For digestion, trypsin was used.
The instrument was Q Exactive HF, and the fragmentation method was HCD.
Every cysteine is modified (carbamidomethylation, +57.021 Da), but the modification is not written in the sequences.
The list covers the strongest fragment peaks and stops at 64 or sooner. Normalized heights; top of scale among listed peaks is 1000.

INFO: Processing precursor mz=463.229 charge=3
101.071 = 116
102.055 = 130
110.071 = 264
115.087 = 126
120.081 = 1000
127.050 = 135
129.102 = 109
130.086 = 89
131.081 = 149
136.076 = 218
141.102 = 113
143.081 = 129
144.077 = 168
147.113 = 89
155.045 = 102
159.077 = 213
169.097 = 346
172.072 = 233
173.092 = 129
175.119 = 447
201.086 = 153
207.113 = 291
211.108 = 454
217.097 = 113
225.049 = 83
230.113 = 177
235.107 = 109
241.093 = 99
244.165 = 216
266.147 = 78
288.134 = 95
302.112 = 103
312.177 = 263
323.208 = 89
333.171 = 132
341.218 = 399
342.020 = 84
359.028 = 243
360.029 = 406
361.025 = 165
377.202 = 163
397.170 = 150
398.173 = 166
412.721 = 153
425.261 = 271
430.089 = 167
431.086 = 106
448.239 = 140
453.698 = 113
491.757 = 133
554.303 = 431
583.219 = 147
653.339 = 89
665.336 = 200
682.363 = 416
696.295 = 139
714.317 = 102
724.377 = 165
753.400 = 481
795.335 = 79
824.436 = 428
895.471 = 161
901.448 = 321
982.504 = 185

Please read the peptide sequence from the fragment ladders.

The precursor's neutral mass is 1386.665 Da, given m/z 463.229 and charge 3+.

y-ion series, C-terminus onward, starting at 19.018 (water plus a proton):
y1 175.119: +156.101 = R
y2 312.177: +137.058 = H
y3 425.261: +113.084 = L/I
y4 554.303: +129.042 = E
y5 682.363: +128.060 = Q
y6 753.400: +71.037 = A
y7 824.436: +71.036 = A
y8 895.471: +71.035 = A
y9 982.504: +87.033 = S
MH+ - last y ion: 405.17 = unidentified residues

What the steps support is <gap 405.17>SAAAQELHR; they leave the rest open. Mass does not tell L from I, so L stands for either.

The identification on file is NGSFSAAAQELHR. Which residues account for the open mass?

- NGSF: calculated 405.165, observed 405.17
Whole peptide: calculated 1386.664 Da, measured 1386.665.

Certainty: near certain, 99%
Peak identities: y1 = 175.119; y2 = 312.177; y3 = 425.261; y4 = 554.303; y5 = 682.363; y6 = 753.400; y6++ = 377.202; y7 = 824.436; y7++ = 412.721; y8 = 895.471; y8++ = 448.239; y9 = 982.504; y9++ = 491.757; b2 = 172.072; y5-NH3 = 665.336; y5-NH3++ = 333.171; b2-NH3 = 155.045; b3-H2O = 241.093; a2 = 144.077; AA-CO internal = 115.087; SA-CO internal = 131.081; AA internal = 143.081; SA internal = 159.077; SF-CO internal = 207.113; SF-H2O internal = 217.097; SAA internal = 230.113; SF internal = 235.107; Imm-Q = 101.071; Imm-E = 102.055; Imm-H = 110.071; Imm-F = 120.081